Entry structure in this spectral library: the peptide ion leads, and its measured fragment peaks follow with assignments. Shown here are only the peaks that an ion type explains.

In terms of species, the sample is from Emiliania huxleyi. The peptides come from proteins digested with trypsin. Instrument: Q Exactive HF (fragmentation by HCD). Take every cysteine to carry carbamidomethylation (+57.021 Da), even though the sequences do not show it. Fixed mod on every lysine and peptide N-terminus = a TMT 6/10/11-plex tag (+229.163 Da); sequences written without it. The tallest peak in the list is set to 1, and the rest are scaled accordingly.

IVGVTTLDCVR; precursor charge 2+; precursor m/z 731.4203
133.04/0.038 [imm C(cam)]
157.11/0.023 [y(1)-H2O]
158.09/0.054 [y(1)-NH3]
175.12/0.231 [y(1)]
230.17/1.000 [cleaved tag]
232.11/0.082 [int(CV-CO)]
260.11/0.032 [int(CV)]
274.19/0.025 [y(2)]
276.07/0.022 [int(DC)]
315.26/0.278 [a(1)]
343.25/0.313 [b(1)]
414.33/0.032 [a(2)]
417.19/0.036 [y(3)-NH3]
434.22/0.371 [y(3)]
442.32/0.124 [b(2)]
499.34/0.129 [b(3)]
570.42/0.044 [a(4)]
598.41/0.093 [b(4)]
699.46/0.041 [b(5)]
782.50/0.030 [b(6)-H2O]
864.42/0.022 [y(7)]
1020.51/0.077 [y(9)]
1028.62/0.049 [b(8)]
1119.58/0.071 [y(10)]
Confidence: near certain, 99%

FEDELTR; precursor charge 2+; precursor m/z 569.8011
112.09/0.042 [imm R-NH3]
120.08/0.068 [imm F]
158.09/0.118 [y(1)-NH3]
175.12/0.283 [y(1)]
230.17/1.000 [cleaved tag]
259.14/0.047 [y(2)-NH3]
349.24/0.064 [a(1)]
377.24/0.077 [b(1)]
389.25/0.050 [y(3)]
478.29/0.032 [a(2)]
518.29/0.091 [y(4)]
593.31/0.092 [a(3)]
621.31/0.184 [b(3)]
750.35/0.078 [b(4)]
Confidence: very likely, 95%

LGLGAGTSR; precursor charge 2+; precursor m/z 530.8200
112.09/0.055 [imm R-NH3]
158.09/0.160 [y(1)-NH3]
175.12/0.305 [y(1)]
230.17/1.000 [cleaved tag]
245.12/0.068 [y(2)-NH3]
262.15/0.047 [y(2)]
315.26/0.136 [a(1)]
343.25/0.138 [b(1)]
372.28/0.030 [a(2)]
400.28/0.169 [b(2)]
485.37/0.082 [a(3)]
513.36/0.107 [b(3)]
521.81/0.054 [precursor-H2O 2+]
548.28/0.061 [y(6)]
570.38/0.247 [b(4)]
613.42/0.053 [a(5)]
641.42/0.116 [b(5)]
661.36/0.032 [y(7)]
698.44/0.135 [b(6)]
718.38/0.157 [y(8)]
799.49/0.037 [b(7)]
Confidence: near certain, 99%

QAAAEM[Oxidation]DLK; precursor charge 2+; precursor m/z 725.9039
230.17/1.000 [cleaved tag]
330.23/0.280 [a(1)]
358.23/0.525 [b(1)]
376.28/0.365 [y(1)]
401.27/0.115 [a(2)]
429.27/0.363 [b(2)]
472.31/0.047 [a(3)]
489.36/0.648 [y(2)]
500.30/0.299 [b(3)]
571.34/0.177 [b(4)]
604.39/0.068 [y(3)]
672.39/0.052 [a(5)]
687.42/0.101 [y(4)-CH4SO]
693.90/0.447 [precursor-CH4SO 2+]
700.38/0.135 [b(5)]
783.42/0.034 [b(6)-CH4SO]
816.47/0.038 [y(5)-CH4SO]
887.50/0.068 [y(6)-CH4SO]
898.45/0.219 [b(7)-CH4SO]
958.54/0.071 [y(7)-CH4SO]
1029.58/0.089 [y(8)-CH4SO]
Confidence: near certain, 99%

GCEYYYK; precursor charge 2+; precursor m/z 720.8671
136.08/0.081 [imm Y]
230.17/1.000 [cleaved tag]
259.20/0.038 [a(1)]
287.19/0.110 [b(1)]
376.28/0.208 [y(1)]
419.23/0.076 [a(2)]
447.22/0.069 [b(2)]
539.34/0.101 [y(2)]
548.27/0.091 [a(3)]
576.27/0.164 [b(3)]
702.40/0.053 [y(3)]
711.33/0.066 [a(4)]
739.33/0.081 [b(4)]
874.40/0.056 [a(5)]
902.39/0.052 [b(5)]
Confidence: near certain, 99%

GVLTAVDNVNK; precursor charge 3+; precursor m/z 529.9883
230.17/1.000 [cleaved tag]
287.19/0.086 [b(1)]
358.27/0.069 [a(2)]
376.28/0.504 [y(1)]
386.26/0.191 [b(2)]
473.29/0.094 [y(2)-NH3]
490.32/0.308 [y(2)]
499.34/0.122 [b(3)]
582.38/0.170 [b(4)-H2O]
600.39/0.162 [b(4)]
653.42/0.047 [b(5)-H2O]
671.43/0.160 [b(5)]
Confidence: near certain, 99%